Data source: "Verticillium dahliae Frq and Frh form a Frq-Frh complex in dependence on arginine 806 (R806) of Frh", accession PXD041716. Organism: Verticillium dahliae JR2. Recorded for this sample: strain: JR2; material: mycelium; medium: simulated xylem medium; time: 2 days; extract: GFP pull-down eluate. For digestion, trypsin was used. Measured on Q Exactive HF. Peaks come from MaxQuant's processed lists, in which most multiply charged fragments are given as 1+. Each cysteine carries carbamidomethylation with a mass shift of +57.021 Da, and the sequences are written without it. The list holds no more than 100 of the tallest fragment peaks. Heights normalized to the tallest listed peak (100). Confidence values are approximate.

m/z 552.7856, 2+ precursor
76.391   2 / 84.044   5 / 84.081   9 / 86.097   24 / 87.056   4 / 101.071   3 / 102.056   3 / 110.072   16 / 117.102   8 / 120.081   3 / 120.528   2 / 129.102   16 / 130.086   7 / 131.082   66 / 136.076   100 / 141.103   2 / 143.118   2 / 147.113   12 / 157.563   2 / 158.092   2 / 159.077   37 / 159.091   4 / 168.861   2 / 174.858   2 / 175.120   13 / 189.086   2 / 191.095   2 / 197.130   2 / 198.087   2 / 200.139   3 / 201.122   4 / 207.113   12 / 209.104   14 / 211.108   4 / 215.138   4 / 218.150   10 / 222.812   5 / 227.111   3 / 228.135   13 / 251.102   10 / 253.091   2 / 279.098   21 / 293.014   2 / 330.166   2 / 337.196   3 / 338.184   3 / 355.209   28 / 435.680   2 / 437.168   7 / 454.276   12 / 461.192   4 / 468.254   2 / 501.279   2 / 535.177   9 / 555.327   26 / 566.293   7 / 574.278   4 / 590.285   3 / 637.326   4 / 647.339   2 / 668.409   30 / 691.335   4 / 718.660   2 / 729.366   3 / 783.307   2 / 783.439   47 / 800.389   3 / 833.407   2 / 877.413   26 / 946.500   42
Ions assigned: 147.11 [y1 +K] | 218.15 [y2 +A] | 355.21 [y3 +H] | 454.28 [y4 +V] | 555.33 [y5 +T] | 668.41 [y6 +L] | 783.44 [y7 +D] | 946.50 [y8 +Y] | 159.08 [b2 +SA] | 437.17 [b4 +YD] | 129.10 [y1-H2O] | 130.09 [y1-NH3] | 200.14 [y2-H2O] | 201.12 [y2-NH3] | 337.20 [y3-H2O] | 338.18 [y3-NH3] | 131.08 [a2] | 197.13 [LT-H2O internal] | 209.10 [HA internal] | 215.14 [LT internal] | 251.10 [YD-CO internal] | 279.10 [YD internal] | 330.17 [DLT internal] | 84.08 [Imm-K-NH3] | 86.10 [Imm-L/I] | 110.07 [Imm-H] | 136.08 [Imm-Y]
Suggested sequence: SAYDLTVHAK
Confidence: secure
Chemical formula: C49H77N13O16
Precursor mass error: -4.0 ppm
Share of listed intensity explained: 75%
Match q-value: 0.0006